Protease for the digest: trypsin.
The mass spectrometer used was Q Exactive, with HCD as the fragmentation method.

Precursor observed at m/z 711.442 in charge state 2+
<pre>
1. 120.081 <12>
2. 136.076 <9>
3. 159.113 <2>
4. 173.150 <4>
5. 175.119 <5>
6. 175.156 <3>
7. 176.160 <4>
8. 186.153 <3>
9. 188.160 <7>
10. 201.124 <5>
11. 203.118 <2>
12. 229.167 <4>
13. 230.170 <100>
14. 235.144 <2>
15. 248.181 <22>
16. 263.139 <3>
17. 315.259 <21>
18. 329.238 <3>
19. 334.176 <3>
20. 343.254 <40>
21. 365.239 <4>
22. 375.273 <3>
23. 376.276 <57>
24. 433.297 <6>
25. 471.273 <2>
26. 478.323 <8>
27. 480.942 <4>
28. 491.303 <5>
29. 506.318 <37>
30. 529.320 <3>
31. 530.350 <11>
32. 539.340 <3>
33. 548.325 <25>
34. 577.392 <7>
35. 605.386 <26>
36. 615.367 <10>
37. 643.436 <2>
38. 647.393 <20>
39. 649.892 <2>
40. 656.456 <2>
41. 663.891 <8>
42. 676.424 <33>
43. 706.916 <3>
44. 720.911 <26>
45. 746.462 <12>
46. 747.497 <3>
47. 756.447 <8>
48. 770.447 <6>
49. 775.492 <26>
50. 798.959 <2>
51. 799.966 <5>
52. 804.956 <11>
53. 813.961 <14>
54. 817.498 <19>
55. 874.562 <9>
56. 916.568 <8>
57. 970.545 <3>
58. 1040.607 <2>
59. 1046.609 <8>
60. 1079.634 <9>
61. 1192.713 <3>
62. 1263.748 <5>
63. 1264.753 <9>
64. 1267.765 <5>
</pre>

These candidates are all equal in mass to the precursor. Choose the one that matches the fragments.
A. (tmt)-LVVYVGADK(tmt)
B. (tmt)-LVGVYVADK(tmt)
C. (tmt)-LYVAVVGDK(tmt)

The answer is C, (tmt)-LYVAVVGDK(tmt). Ion matches (b and y): 5 for A, 5 for B and 15 for C.

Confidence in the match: secure
Peak identities:
ion	m/z
immonium Y	136.076
cleaved tag	230.170
internal-YV-28	235.144
internal-YV	263.139
a1	315.259
internal-YVA	334.176
b1	343.254
y1	376.276
a2	478.323
y2	491.303
b2	506.318
y3	548.325
a3	577.392
b3	605.386
y4	647.393
b4	676.424
y5	746.462
a5	747.497
b5	775.492
y6	817.498
b6	874.562
y7	916.568
b8	1046.609
y8	1079.634